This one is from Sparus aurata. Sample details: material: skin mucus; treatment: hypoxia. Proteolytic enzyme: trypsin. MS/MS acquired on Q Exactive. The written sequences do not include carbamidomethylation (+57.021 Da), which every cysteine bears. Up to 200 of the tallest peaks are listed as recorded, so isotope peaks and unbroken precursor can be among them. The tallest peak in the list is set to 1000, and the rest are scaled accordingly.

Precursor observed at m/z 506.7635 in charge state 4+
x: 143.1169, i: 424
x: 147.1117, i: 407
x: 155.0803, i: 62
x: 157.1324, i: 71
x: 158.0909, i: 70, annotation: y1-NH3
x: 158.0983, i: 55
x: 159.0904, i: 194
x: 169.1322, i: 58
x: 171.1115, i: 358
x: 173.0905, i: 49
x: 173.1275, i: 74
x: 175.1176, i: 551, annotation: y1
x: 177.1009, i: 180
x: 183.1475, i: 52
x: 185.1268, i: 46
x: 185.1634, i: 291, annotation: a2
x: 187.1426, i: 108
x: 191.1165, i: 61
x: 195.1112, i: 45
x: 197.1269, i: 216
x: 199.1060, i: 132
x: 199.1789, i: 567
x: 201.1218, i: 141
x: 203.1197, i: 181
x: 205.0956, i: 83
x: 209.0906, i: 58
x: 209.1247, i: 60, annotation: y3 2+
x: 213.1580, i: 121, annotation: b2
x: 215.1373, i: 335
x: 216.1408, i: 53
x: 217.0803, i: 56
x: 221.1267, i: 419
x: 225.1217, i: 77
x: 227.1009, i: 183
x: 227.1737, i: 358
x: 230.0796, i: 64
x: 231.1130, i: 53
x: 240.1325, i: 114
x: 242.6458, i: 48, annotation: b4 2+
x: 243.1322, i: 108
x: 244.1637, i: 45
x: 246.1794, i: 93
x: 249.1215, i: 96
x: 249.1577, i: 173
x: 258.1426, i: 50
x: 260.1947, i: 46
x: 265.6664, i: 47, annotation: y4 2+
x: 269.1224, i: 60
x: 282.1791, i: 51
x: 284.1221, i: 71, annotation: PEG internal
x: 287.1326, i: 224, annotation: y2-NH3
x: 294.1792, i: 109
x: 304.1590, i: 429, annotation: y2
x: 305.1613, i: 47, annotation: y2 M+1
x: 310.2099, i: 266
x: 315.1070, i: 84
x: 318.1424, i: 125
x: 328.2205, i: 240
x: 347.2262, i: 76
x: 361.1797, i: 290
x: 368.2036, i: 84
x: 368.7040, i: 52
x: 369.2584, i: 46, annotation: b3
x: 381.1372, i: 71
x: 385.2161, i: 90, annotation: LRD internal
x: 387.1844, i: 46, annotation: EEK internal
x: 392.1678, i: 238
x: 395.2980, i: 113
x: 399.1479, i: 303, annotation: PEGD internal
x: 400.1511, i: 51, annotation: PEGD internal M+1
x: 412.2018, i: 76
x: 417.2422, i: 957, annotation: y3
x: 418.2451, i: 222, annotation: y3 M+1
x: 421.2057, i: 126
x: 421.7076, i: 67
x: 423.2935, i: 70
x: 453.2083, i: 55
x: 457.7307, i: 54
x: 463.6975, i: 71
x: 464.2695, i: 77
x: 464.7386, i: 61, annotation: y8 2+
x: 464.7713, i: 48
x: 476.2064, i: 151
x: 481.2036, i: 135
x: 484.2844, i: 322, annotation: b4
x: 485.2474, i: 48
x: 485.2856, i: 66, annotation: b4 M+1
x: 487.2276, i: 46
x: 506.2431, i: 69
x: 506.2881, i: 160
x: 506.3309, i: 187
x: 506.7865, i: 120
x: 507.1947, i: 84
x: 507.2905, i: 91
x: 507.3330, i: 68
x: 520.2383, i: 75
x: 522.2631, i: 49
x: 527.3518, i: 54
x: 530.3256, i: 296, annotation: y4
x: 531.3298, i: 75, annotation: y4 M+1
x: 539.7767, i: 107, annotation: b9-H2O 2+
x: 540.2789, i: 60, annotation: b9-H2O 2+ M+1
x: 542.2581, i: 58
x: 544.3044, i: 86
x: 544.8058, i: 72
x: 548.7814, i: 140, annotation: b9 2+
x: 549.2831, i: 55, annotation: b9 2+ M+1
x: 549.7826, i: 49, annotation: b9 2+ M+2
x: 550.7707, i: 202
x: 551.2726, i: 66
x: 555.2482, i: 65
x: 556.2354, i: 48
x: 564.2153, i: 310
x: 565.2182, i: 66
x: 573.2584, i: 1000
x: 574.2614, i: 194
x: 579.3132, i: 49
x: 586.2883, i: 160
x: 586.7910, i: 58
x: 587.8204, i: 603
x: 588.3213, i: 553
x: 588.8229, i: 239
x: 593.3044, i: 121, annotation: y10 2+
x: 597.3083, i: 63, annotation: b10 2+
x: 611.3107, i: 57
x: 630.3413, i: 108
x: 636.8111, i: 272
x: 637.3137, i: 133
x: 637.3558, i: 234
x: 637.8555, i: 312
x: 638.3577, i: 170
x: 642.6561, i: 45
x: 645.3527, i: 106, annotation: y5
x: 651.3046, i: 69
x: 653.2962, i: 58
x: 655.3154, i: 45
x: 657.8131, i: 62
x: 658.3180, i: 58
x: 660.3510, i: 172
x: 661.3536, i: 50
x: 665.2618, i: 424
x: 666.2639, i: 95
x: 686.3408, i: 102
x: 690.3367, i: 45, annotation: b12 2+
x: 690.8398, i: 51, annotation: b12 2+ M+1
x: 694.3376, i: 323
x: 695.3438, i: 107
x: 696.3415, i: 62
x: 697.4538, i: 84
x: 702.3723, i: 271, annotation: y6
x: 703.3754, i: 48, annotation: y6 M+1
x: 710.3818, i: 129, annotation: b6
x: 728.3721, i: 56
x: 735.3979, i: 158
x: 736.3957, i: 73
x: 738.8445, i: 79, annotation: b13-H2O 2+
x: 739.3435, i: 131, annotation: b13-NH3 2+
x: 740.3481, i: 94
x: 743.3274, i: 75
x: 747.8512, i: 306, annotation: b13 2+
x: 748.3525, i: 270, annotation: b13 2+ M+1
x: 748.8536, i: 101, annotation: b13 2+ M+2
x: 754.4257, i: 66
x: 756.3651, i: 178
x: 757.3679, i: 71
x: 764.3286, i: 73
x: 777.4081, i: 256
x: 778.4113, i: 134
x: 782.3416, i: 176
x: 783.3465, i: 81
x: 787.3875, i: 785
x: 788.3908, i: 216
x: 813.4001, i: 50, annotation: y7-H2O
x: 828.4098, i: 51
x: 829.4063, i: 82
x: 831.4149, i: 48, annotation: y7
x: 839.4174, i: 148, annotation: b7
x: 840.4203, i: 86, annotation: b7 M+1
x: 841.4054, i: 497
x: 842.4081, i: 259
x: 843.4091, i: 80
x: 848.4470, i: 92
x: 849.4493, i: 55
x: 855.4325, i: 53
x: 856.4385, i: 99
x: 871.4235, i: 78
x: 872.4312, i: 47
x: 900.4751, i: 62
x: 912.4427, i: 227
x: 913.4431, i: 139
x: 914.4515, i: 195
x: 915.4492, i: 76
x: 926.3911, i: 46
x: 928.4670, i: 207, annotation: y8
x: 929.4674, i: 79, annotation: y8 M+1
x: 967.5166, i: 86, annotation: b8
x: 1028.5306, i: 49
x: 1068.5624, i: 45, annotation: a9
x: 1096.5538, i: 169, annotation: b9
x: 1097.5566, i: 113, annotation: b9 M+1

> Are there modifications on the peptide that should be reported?
No, none.

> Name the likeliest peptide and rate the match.
VLRDPEEKEPEGDILER
Chance of being right: 0.99
Looks chimeric with: VAFGTM[Oxidation]LEK, charge 2, m/z 506.26; its peaks: y1 at 147.1117; b2 at 171.1115; y5 at 637.3137; y6 at 694.3376; y7 at 841.4054; y8 at 912.4427